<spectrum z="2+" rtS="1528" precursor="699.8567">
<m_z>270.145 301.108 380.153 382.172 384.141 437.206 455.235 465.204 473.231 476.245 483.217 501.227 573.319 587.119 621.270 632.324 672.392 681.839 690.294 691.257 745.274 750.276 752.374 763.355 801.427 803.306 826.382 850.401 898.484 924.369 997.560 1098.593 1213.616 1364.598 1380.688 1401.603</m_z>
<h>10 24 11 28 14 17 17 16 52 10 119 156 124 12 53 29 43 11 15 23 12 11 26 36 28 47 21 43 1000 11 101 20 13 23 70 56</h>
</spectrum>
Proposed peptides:
* GGADTVPEVPSELK | firm
Mods: none | Elemental formula: C60H99N15O23 | Error: -3.6 ppm | Cleavages seen: 7 of 13 | Protein: Kinase (PDIGIT_LOCUS1936, A0A9W4XHN9) | Location: 165-178 | Organism: Periconia digitata | Order taken from the database: G1-A3, P10-K14
Annotated peaks: {"b4+": 301.108, "b5-H2O+": 384.141, "a6+": 473.231, "b6-H2O+": 483.217, "b6+": 501.227, "y5+": 573.319, "y6+": 672.392, "y7+": 801.427, "b9+": 826.382, "y8+": 898.484, "y9+": 997.560, "y10+": 1098.593, "y11+": 1213.616}

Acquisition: Derived from Periconia digitata. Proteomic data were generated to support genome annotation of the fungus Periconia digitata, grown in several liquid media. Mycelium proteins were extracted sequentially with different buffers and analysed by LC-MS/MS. Experimental condition: strain: Y3 (CNCM I-4278); material: mycelium. Proteolysis was carried out with trypsin. Measurements were performed with timsTOF Pro as the instrument.